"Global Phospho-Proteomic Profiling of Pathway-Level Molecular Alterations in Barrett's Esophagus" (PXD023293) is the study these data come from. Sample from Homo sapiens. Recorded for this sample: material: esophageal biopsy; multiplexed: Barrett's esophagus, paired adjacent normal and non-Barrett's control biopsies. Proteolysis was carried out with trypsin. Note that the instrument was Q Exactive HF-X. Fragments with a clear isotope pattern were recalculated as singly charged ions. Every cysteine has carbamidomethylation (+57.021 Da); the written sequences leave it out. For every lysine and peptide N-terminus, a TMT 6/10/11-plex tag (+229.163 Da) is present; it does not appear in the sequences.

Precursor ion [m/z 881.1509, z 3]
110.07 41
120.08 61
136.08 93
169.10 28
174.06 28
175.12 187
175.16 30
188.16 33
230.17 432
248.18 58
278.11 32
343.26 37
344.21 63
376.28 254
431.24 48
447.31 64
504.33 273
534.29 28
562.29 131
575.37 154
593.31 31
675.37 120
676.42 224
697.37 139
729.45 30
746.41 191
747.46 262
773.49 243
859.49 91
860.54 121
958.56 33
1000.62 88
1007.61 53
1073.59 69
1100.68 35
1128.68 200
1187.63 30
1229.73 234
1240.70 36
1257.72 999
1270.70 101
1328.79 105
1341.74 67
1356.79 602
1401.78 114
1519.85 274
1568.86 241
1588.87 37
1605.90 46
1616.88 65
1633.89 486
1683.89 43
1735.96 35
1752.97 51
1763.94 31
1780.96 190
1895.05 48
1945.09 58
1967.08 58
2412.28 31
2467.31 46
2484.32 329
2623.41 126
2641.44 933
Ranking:
  NSMIALVDNLASKEPYYVR	confident, 99%
Mass error: -1.6 ppm
Share of listed intensity explained: 34%
Bonds covered: 13 of 18
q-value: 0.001
From protein: Unconventional myosin-Id (MYO1D, O94832)
Position in protein: 570-588
Species: Homo sapiens
Measured neutral mass: 2640.431 Da
Interpreted peaks: 175.12 [y1] | 697.37 [y5] | 1270.70 [y8] | 1341.74 [y9] | 1568.86 [y11] | 1683.89 [y12] | 1967.08 [y15] | 344.21 [b1] | 431.24 [b2] | 562.29 [b3] | 675.37 [b4] | 746.41 [b5] | 859.49 [b6] | 958.56 [b7] | 1073.59 [b8] | 1187.63 [b9] | 1945.09 [b14] | 2467.31 [b18] | 534.29 [a3] | 2641.44 [prec] | 136.08 [Imm-Y] | 230.17 [whole tag]